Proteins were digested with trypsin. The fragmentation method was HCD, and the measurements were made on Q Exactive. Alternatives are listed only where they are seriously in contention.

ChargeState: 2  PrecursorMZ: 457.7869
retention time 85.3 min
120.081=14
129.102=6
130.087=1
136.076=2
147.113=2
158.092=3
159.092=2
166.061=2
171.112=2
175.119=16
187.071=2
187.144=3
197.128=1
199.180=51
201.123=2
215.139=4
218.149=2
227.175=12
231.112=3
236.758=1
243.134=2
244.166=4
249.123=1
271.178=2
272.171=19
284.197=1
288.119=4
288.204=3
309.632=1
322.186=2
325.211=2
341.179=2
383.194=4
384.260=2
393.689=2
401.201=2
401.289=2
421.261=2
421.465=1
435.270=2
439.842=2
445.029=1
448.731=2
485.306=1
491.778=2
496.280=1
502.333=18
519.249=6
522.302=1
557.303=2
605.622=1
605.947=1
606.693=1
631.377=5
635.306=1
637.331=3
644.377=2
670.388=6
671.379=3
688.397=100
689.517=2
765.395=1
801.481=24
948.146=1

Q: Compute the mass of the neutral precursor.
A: Take the m/z, subtract 1.00728, multiply what remains by 2, and you get 913.559 Da.

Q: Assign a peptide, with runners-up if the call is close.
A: LLGETLLR
Probability correct: 99%

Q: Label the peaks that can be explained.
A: 688.40 = y6, 199.18 = a2, 801.48 = y7, 502.33 = y4, 175.12 = y1, 227.18 = b2, 670.39 = y6-H2O, 631.38 = y5, 215.14 = internal TL, 288.12 = internal GET, 187.14 = internal TL-CO, 158.09 = y1-NH3, 288.20 = y2, 271.18 = y2-NH3, 401.29 = y3, 187.07 = internal GE, 171.11 = internal LG, 401.20 = internal LGET, 384.26 = y3-NH3, 284.20 = b3, 496.28 = b5-H2O, 197.13 = internal TL-H2O, 485.31 = y4-NH3

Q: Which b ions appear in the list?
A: b2 and b3.